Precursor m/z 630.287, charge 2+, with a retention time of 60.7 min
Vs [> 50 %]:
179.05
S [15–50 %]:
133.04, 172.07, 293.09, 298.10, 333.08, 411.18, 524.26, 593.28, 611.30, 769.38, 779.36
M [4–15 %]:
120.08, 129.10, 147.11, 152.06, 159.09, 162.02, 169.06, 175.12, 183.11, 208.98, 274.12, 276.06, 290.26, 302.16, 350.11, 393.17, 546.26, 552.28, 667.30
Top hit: HC[Carbamidomethyl]ILSWLGNC[Carbamidomethyl] - 0.99
Formula: C54H82N16O15S2 | Theoretical neutral mass: 1258.5587 Da | Bonds covered: 7 of 9 | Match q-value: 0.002 | Specificity: one end was not made by the enzyme | Order not fixed by the main ion series: H1-C2, W6-L7
Explained peaks:
133.04,C(cam) immonium
159.09,W immonium
172.07,GN internal
179.05,y1
274.12,C[Carbamidomethyl]I internal
276.06,y2-NH3
293.09,y2
298.10,b2
333.08,y3-NH3
350.11,y3
393.17,b3-H2O
411.18,b3
524.26,b4
593.28,b5-H2O
611.30,b5
779.36,b6-H2O

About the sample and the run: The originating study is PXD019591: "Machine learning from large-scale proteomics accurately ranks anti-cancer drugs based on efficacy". The sample originates from Homo sapiens. Sample conditions: material: cancer cell line. The sample was digested using trypsin. Tandem mass spectra were obtained on Q Exactive Plus.